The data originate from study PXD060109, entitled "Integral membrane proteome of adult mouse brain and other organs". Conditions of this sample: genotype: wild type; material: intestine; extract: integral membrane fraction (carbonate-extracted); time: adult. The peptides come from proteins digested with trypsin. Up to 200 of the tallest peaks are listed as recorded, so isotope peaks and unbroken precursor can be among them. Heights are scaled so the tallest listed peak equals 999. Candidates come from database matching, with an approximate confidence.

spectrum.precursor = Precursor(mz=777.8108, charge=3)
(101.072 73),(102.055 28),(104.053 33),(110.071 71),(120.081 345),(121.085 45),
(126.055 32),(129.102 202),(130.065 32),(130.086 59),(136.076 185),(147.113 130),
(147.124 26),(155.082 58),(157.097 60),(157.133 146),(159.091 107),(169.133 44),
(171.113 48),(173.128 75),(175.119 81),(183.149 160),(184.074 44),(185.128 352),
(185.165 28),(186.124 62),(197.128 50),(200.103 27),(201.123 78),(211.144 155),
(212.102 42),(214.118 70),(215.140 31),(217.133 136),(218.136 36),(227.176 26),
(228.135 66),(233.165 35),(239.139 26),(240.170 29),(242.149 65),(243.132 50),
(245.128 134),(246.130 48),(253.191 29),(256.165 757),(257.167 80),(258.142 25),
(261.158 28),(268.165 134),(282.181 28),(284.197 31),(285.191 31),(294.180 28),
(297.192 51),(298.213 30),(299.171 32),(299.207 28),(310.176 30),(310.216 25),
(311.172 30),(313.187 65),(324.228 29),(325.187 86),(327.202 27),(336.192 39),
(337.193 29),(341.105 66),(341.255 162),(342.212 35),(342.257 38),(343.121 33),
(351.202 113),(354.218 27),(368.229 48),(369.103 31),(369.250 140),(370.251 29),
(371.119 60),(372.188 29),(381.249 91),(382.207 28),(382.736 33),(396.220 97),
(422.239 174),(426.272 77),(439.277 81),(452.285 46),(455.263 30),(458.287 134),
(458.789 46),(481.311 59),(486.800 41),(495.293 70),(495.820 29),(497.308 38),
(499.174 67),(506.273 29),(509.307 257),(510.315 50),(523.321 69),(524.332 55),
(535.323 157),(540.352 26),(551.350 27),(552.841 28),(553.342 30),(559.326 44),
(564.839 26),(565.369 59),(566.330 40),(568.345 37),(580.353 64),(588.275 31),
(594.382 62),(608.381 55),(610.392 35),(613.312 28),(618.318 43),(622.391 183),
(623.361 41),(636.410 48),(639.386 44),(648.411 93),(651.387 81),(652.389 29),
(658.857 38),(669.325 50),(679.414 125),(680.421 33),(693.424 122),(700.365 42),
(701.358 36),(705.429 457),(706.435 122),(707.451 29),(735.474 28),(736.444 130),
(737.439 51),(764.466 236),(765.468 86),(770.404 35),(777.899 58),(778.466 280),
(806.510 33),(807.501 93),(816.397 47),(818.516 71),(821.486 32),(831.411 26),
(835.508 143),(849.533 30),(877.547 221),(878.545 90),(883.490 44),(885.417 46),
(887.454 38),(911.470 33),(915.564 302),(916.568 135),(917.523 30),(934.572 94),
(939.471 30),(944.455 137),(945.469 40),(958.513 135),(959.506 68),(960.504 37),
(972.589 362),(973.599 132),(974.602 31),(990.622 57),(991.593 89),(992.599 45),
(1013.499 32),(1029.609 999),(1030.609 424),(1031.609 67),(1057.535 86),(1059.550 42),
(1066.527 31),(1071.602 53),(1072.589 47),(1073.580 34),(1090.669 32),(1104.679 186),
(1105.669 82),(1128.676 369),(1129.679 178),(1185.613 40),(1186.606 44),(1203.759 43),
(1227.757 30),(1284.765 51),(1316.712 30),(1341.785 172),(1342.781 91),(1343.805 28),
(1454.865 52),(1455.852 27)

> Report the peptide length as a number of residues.
Peptide length = 26 residues.

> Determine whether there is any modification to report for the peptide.
Negative.

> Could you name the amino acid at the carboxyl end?
It is lysine (K).

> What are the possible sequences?
* LAALPVAGALIGGVVGGPIGLLAGFK: 99%

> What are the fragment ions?
y1 147.113
y2 294.180
y3 351.202
y4 422.239
y5 535.323
y5^2+ 268.165
y6 648.411
y7 705.429
y8 818.516
y9 915.564
y9^2+ 458.287
y10 972.589
y10^2+ 486.800
y11 1029.609
y12 1128.676
y12^2+ 564.839
y13 1227.757
y14 1284.765
y15 1341.785
y16 1454.865
b2 185.128
b3 256.165
b4 369.250
b6 565.369
b7 636.410
b8 693.424
b9 764.466
b10 877.547
b13 1104.679
y1-H2O 129.102
y1-NH3 130.086
a2 157.133
a4 341.255
int(GP) 155.082
int(GV) 157.097
int(PV-CO) 169.133
int(VA) 171.113
int(LP-CO) 183.149
int(PV) 197.128
int(AGA) 200.103
int(LP) 211.144
int(GGP) 212.102
int(GGV) 214.118
int(LI) 227.176
int(VAG) 228.135
int(GAL) 242.149
int(ALP) 282.181
int(LIG) 284.197
int(ALI) 298.213
int(VAGA) 299.171
int(VGGP) 311.172
int(AGAL) 313.187
int(PVAG) 325.187
int(IGGV) 327.202
int(ALPV) 381.249
int(PVAGA) 396.220
int(PVAGAL) 509.307
imm(F) 120.081
imm(F) iso1 121.085
b3 iso1 257.167
a4 iso1 342.257
b4 iso1 370.251
y9^2+ iso1 458.789
int(PVAGAL) iso1 510.315
y7 iso1 706.435
b9 iso1 765.468
b10 iso1 878.545
y9 iso1 916.568
y10 iso1 973.599
y10 iso2 974.602
y11 iso1 1030.609
y11 iso2 1031.609
y12 iso1 1129.679
y15 iso1 1342.781